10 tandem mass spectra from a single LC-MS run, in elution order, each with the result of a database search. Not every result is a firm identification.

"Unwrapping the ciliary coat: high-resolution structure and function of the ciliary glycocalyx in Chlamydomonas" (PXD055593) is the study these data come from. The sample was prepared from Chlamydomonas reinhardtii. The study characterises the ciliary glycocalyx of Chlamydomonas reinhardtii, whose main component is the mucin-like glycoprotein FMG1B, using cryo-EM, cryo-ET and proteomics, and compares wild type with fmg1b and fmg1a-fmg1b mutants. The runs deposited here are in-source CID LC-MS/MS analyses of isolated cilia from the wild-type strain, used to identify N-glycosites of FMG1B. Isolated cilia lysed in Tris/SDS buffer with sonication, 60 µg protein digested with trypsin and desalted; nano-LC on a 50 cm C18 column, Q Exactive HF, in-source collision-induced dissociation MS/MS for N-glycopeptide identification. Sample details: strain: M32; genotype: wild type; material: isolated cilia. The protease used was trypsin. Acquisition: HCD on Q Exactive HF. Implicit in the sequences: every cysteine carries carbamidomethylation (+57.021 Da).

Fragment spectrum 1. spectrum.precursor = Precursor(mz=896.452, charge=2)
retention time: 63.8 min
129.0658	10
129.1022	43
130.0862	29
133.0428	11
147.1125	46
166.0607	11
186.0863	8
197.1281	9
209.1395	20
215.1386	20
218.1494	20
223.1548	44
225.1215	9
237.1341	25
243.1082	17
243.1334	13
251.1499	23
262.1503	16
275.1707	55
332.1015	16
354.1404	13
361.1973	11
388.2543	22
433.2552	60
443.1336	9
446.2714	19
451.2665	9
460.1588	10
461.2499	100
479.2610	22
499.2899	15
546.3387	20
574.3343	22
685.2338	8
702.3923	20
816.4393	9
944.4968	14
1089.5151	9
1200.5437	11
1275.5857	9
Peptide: EIVHIQGGQCGNQ(-nh3)IGAK, probability 50%; or EIVHIQGGQCGN(-nh3)QIGAK, probability 20%
Explained peaks, taking the likeliest candidate: y1+ (147.1125), y2+ (218.1494), y3+ (275.1707), y4+ (388.2543), y5+ (499.2899), y12+ (1200.5437), b2+ (243.1334), b4+ (479.2610), y1-H2O+ (129.1022), y1-NH3+ (130.0862), b2-H2O+ (225.1215), b4-H2O+ (461.2499), b5-H2O+ (574.3343), b6-H2O+ (702.3923), b8-H2O+ (816.4393), b9-H2O+ (944.4968), b12-H2O+ (1275.5857), a2+ (215.1386), a4+ (451.2665), int(GA) (129.0658), int(QG) (186.0863), int(VH-CO) (209.1395), int(HI-CO) (223.1548), int(VH) (237.1341), int(QGG) (243.1082), int(HI) (251.1499), int(CGN) (332.1015), int(CGNQ(-nh3)) (443.1336), int(QCGN) (460.1588), Imm-C(cam) (133.0428)

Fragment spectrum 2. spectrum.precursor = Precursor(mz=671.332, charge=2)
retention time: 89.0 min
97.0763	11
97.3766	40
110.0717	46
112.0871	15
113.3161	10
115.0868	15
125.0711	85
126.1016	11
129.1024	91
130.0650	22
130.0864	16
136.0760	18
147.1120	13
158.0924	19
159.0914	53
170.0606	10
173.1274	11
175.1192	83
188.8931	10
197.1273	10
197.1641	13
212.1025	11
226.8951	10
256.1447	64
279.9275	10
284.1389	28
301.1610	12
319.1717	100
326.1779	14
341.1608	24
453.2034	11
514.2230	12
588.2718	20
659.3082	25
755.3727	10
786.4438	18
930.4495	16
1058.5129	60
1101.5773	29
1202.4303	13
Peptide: PWGAGTLAGPDGSR, probability 99%
Bond coverage: 7 of 13 | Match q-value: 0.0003 | Residues whose order the peaks leave open: P1-W2, G5-L7, G9-D11, G12-S13
Explained peaks: y1+ (175.1192), y3+ (319.1717), y6+ (588.2718), y7+ (659.3082), y10+ (930.4495), y12+ (1058.5129), b2+ (284.1389), b3+ (341.1608), y1-NH3+ (158.0924), y3-H2O+ (301.1610), y5-NH3+ (514.2230), y8-NH3+ (755.3727), a2+ (256.1447), Imm-R-NH3 (112.0871), Imm-W (159.0914)

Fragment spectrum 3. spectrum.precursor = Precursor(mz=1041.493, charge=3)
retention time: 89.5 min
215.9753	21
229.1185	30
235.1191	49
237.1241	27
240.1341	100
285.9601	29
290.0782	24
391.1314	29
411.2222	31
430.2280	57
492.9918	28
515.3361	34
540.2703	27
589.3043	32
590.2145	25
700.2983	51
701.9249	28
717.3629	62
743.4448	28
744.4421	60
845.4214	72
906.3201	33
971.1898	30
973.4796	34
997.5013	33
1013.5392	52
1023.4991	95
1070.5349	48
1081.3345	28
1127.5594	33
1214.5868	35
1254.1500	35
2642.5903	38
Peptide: AAPAAAGGLPHSATYYGSTYSGPGAGAGAGAGAASR via the M+1 peak, probability 60%
Explained peaks: y7+ (589.3043), y9+ (717.3629), y11+ (845.4214), y13+ (973.4796), y14+ (1070.5349), y15+ (1127.5594), y16+ (1214.5868), b3+ (240.1341)

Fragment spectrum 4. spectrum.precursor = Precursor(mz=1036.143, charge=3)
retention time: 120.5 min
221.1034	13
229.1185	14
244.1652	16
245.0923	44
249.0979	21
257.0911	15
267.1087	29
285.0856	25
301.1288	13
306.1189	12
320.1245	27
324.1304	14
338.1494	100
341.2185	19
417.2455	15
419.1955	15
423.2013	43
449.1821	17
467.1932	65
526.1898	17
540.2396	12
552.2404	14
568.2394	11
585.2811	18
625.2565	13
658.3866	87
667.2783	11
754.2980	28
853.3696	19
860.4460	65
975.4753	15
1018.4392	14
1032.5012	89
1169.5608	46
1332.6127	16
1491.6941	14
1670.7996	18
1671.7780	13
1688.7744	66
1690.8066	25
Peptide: FW(kyn)EVVSDEHGIDPTGTYHGDSDLQLER, probability 40%
Explained peaks: y3+ (417.2455), y5+ (658.3866), y7+ (860.4460), y8+ (975.4753), y9+ (1032.5012), y10+ (1169.5608), y10++ (585.2811), y11+ (1332.6127), y15+ (1688.7744), b2+ (338.1494), b3+ (467.1932), y15-NH3+ (1671.7780), b3-H2O+ (449.1821), int(EV) (229.1185), int(EH-H2O) (249.0979), int(EH) (267.1087), int(YH) (301.1288), int(EHG-H2O) (306.1189), int(W(kyn)E) (320.1245), int(EHG) (324.1304), int(W(kyn)EV) (419.1955), int(HGID) (423.2013)

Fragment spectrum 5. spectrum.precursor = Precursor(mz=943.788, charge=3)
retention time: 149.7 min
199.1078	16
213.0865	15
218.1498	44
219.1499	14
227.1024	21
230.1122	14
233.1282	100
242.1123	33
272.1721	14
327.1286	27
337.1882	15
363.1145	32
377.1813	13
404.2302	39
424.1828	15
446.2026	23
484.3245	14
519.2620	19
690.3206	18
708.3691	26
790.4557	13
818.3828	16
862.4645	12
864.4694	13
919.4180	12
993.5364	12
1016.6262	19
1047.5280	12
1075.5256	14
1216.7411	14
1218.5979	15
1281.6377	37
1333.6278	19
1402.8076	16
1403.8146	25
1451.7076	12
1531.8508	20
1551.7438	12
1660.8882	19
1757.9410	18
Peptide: SGPYGQIFRPDNFVFGQTGAGNN(deam)WAK, probability 85%; or SGPYGQIFRPDNFVFGQTGAGN(deam)NWAK, probability 5%
Bond coverage: 8 of 25 | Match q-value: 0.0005 | Residues whose order the peaks leave open: S1-P3, Y4-D11, N12-Q17, G19-A20, G21-N22, A25-K26
Explained peaks, taking the likeliest candidate: y2+ (218.1498), y3+ (404.2302), y4+ (519.2620), y6+ (690.3206), y8+ (818.3828), y9+ (919.4180), b3+ (242.1123), b11+ (1218.5979), y13-NH3+ (1333.6278), int(TGA) (230.1122), int(PDN) (327.1286), int(PYGQ) (446.2026)

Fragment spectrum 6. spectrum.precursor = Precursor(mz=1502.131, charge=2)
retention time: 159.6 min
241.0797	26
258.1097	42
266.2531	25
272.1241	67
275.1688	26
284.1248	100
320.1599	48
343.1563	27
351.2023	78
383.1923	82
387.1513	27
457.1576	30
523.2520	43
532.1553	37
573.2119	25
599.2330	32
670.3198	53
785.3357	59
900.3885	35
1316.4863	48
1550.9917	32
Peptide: GEEDAAAEAAAEAAEVTVDADDDDFGDFGK via the M+2 peak, probability 60%
Explained peaks: y3+ (351.2023), y5+ (523.2520), y6+ (670.3198), y7+ (785.3357), y8+ (900.3885), y12+ (1316.4863), b6+ (573.2119), int(DAA) (258.1097), int(AAE) (272.1241), int(EDAA) (387.1513)

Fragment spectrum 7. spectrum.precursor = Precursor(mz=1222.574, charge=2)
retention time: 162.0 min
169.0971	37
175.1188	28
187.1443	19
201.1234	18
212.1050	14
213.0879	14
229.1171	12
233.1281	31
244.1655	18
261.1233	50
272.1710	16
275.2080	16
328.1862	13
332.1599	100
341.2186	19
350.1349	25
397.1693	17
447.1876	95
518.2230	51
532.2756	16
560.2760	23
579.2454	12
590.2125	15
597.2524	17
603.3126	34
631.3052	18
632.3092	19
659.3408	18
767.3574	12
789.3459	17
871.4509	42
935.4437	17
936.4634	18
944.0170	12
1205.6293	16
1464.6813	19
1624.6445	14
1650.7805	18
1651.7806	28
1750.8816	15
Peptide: APYADLVWFETSEPSM(ox)EEAKK, probability 80%
Explained peaks: y2+ (275.2080), y8+ (935.4437), b2+ (169.0971), b3+ (332.1599), b5+ (518.2230), b6+ (631.3052), y8-CH4SO+ (871.4509), y13-CH4SO+ (1464.6813), a6+ (603.3126), int(DLV) (328.1862), int(YAD) (350.1349), int(PYAD) (447.1876), int(PSM(ox)EE) (590.2125), int(PYADLV) (659.3408)

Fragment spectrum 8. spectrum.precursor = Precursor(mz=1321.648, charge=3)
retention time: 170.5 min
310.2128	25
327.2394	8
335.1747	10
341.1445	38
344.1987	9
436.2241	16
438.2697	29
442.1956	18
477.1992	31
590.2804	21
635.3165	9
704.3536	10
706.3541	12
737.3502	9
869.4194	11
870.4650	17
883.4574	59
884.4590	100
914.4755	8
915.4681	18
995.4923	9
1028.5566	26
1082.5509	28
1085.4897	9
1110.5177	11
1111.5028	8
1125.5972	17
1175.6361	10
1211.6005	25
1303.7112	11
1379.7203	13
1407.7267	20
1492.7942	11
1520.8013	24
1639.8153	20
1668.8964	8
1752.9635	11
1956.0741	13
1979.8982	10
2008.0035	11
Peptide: ALIEGETRPDEPVLFITTPGADPSQELSEYAAQTMGK via the M+1 peak, probability 85%
Bond coverage: 12 of 36 | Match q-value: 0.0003 | Residues whose order the peaks leave open: A1-R8, P9-D10, P12-V13, F15-T18, P19-L27, S28-E29, A32-Q33, M35-K37
Explained peaks: y3+ (335.1747), y4+ (436.2241), y6+ (635.3165), y7+ (706.3541), y8+ (869.4194), y10+ (1085.4897), y19+ (1979.8982), b8+ (870.4650), b10+ (1082.5509), b11+ (1211.6005), b13+ (1407.7267), b13++ (704.3536), b14+ (1520.8013), a13+ (1379.7203), a14+ (1492.7942), int(PVL) (310.2128), int(PGAD) (341.1445), int(PSQE) (442.1956)

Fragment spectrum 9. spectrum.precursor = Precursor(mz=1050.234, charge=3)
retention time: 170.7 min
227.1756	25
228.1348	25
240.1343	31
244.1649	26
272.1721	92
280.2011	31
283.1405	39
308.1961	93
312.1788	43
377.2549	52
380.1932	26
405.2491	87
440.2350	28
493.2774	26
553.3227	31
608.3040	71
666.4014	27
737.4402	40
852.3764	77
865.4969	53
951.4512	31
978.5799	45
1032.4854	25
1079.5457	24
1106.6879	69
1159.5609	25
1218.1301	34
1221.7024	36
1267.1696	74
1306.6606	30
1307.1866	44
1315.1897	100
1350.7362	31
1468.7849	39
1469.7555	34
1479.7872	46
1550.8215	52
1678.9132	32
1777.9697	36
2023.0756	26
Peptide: LPPPIPPGQLDEDVKAEEDKIQALLQHR via the M+2 peak, probability 99%
Bond coverage: 18 of 27 | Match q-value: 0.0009 | Residues whose order the peaks leave open: L1-P3, G8-D13, H27-R28
Explained peaks: y2+ (312.1788), y3+ (440.2350), y4+ (553.3227), y5+ (666.4014), y6+ (737.4402), y7+ (865.4969), y8+ (978.5799), y9+ (1106.6879), y10+ (1221.7024), y11+ (1350.7362), y12+ (1479.7872), y13+ (1550.8215), y14+ (1678.9132), y15+ (1777.9697), y21++ (1218.1301), y23++ (1315.1897), b3+ (308.1961), b4+ (405.2491), y23-NH3++ (1306.6606), a3+ (280.2011), a4+ (377.2549), int(LL) (227.1756), int(PGQ) (283.1405), int(PPGQ) (380.1932), int(PPGQL) (493.2774), int(PPGQLD) (608.3040)

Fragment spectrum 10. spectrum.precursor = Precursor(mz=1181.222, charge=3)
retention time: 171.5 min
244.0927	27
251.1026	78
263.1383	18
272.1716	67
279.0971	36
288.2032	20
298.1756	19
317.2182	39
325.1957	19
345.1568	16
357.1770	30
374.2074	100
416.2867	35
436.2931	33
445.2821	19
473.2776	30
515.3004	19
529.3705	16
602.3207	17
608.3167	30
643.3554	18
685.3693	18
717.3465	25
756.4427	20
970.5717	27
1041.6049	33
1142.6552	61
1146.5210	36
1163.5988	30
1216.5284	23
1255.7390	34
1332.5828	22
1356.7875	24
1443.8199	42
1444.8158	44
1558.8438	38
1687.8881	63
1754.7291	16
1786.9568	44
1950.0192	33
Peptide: DYAGSDPARPADFFEDADQVDN(deam)GLTCLAIVGIK, probability 50%; or DYAGSDPARPADFFEDADQVDNGLTCLAIVGIK via the M+1 peak, probability 5%
Explained peaks, taking the likeliest candidate: y3+ (317.2182), y4+ (416.2867), y5+ (529.3705), b2+ (279.0971), b12+ (1216.5284), b16+ (1754.7291), a2+ (251.1026)